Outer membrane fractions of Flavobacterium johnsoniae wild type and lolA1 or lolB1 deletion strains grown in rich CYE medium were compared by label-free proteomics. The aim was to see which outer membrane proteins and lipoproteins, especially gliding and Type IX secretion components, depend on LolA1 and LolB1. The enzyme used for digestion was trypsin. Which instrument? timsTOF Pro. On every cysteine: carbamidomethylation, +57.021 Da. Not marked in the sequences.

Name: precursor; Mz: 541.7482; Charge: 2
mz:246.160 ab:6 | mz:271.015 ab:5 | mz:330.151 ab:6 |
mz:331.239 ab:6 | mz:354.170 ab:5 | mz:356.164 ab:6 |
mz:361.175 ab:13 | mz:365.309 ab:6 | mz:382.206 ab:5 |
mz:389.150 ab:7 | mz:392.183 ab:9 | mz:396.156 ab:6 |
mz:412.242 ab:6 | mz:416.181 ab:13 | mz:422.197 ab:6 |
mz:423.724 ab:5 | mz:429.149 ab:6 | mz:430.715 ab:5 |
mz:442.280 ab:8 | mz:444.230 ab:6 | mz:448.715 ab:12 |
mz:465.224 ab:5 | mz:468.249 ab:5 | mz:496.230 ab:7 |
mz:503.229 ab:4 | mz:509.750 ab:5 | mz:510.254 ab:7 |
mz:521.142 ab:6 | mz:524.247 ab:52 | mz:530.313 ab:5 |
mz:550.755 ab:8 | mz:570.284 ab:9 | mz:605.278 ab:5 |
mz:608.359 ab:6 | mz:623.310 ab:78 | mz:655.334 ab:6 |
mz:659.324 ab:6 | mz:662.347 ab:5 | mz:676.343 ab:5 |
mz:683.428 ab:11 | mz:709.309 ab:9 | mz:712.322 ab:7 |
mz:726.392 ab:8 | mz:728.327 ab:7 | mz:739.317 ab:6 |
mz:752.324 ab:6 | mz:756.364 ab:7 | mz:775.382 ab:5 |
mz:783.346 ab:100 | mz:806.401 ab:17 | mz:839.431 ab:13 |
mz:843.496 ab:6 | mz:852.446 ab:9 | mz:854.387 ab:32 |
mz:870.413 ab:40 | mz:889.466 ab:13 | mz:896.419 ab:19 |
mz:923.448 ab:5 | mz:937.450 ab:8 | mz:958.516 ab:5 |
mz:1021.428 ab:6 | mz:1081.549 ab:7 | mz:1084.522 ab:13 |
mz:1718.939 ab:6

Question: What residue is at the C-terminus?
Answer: Arginine (R)

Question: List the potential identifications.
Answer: ADLCVYDAR, 0.98

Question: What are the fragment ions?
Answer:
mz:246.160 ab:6 y2 | mz:271.015 ab:5 ? | mz:330.151 ab:6 ? |
mz:331.239 ab:6 ? | mz:354.170 ab:5 ? | mz:356.164 ab:6 ? |
mz:361.175 ab:13 ? | mz:365.309 ab:6 ? | mz:382.206 ab:5 ? |
mz:389.150 ab:7 internal-DLC | mz:392.183 ab:9 y6++ | mz:396.156 ab:6 ? |
mz:412.242 ab:6 ? | mz:416.181 ab:13 ? | mz:422.197 ab:6 ? |
mz:423.724 ab:5 ? | mz:429.149 ab:6 ? | mz:430.715 ab:5 ? |
mz:442.280 ab:8 ? | mz:444.230 ab:6 ? | mz:448.715 ab:12 y7++ |
mz:465.224 ab:5 ? | mz:468.249 ab:5 ? | mz:496.230 ab:7 ? |
mz:503.229 ab:4 ? | mz:509.750 ab:5 ? | mz:510.254 ab:7 ? |
mz:521.142 ab:6 ? | mz:524.247 ab:52 y4 | mz:530.313 ab:5 ? |
mz:550.755 ab:8 ? | mz:570.284 ab:9 ? | mz:605.278 ab:5 ? |
mz:608.359 ab:6 ? | mz:623.310 ab:78 y5 | mz:655.334 ab:6 ? |
mz:659.324 ab:6 ? | mz:662.347 ab:5 ? | mz:676.343 ab:5 ? |
mz:683.428 ab:11 ? | mz:709.309 ab:9 ? | mz:712.322 ab:7 ? |
mz:726.392 ab:8 ? | mz:728.327 ab:7 ? | mz:739.317 ab:6 ? |
mz:752.324 ab:6 ? | mz:756.364 ab:7 ? | mz:775.382 ab:5 ? |
mz:783.346 ab:100 y6 | mz:806.401 ab:17 ? | mz:839.431 ab:13 ? |
mz:843.496 ab:6 ? | mz:852.446 ab:9 ? | mz:854.387 ab:32 ? |
mz:870.413 ab:40 ? | mz:889.466 ab:13 ? | mz:896.419 ab:19 y7 |
mz:923.448 ab:5 ? | mz:937.450 ab:8 ? | mz:958.516 ab:5 ? |
mz:1021.428 ab:6 ? | mz:1081.549 ab:7 ? | mz:1084.522 ab:13 ? |
mz:1718.939 ab:6 ?

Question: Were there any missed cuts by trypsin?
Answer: Missed cleavages: none.

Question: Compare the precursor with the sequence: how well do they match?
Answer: The m/z should be 541.7504 in theory, so the error is -4.1 ppm.

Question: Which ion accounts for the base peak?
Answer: m/z 783.346 corresponds to y6, i.e. the last 6 residues (CVYDAR), charge 1+.